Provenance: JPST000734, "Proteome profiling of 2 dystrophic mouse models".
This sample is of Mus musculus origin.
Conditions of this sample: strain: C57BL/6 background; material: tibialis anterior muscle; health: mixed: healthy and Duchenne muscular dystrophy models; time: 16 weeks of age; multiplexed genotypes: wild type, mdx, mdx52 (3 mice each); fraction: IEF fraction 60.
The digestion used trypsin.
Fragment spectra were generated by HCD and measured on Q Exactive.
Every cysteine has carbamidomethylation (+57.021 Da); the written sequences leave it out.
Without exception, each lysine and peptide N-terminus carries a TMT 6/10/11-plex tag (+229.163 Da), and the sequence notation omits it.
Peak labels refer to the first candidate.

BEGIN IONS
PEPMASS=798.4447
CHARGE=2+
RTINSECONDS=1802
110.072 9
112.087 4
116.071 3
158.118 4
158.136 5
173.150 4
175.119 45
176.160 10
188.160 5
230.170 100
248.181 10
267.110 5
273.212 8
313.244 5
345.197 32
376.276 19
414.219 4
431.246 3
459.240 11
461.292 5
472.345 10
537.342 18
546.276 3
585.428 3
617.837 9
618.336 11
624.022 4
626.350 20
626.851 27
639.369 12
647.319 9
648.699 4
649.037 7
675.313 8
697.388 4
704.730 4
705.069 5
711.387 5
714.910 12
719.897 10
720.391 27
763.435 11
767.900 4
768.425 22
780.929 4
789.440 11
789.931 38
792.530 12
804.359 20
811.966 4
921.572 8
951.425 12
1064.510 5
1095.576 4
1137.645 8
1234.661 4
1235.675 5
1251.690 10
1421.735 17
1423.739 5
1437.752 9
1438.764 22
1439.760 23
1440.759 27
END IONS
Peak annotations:
175.12 y1
792.53 y4
921.57 y5
461.29 y5^2
1137.65 y7
1251.69 y8
626.35 y8^2
345.20 b1
459.24 b2
546.28 b3
675.31 b4
804.36 b5
951.43 b6
1064.51 b7
711.39 b8^2
1234.66 y8-17
617.84 y8-17^2
431.25 a2
647.32 a4
789.44 p-18^2
789.93 p-17^2
112.09 immonium R-17
230.17 tag ion
618.34 y8-17^2 isotope
626.85 y8^2 isotope
1235.68 y8-17 isotope
Candidate: DNSEEFLKR, 0.99
PTMs: only the fixed ones
Calculated monoisotopic mass: 1594.8721 Da
Precursor mass error: +1.7 ppm
Share of listed intensity explained: 54%
Species: Mus musculus
Measured neutral mass: 1594.875 Da
Residues the ladder does not order: none